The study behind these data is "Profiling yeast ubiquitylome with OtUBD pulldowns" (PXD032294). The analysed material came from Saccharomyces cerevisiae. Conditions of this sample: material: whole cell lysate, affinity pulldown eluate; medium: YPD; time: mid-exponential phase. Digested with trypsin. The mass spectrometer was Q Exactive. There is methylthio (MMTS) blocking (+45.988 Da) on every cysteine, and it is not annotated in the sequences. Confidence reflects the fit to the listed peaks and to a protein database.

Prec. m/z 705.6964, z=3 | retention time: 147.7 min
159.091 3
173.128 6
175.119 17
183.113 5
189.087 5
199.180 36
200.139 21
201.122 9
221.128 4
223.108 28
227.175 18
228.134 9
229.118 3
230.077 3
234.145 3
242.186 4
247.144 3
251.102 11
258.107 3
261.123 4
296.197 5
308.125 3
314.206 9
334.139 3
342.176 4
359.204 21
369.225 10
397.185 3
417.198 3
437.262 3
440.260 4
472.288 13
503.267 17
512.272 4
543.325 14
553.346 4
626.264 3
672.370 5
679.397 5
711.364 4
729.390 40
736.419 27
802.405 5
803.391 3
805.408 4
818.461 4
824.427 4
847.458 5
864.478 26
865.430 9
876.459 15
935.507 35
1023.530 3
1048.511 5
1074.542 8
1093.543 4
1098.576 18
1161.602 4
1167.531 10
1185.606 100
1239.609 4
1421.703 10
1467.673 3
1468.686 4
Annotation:
175.119  y(1) +R
359.204  y(3) +PS
472.288  y(4) +L
543.325  y(5) +A
672.370  y(6) +E
729.390  y(7) +G
876.459  y(8) +F
1023.530  y(9) +F
512.272  y(9) 2+
251.102  b(2) +SY
308.125  b(3) +G
1239.609  b(11)
342.176  y(3)-NH3
228.134  y(4)-NH3 2+
223.108  a(2)
258.107  internal GEA
334.139  internal FGE
Suggested sequence: SYGVLKPDMTFFGEALPSR
Estimated confidence: 0.90
Chemical formula: C97H147N23O28S; Calculated monoisotopic mass: 2114.0507 Da; Precursor error: +7.9 ppm; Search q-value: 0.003; Source protein: NAD-dependent protein deacetylase HST1 (HST1, P53685); Organism: Saccharomyces cerevisiae; Observed mass: 2114.067 Da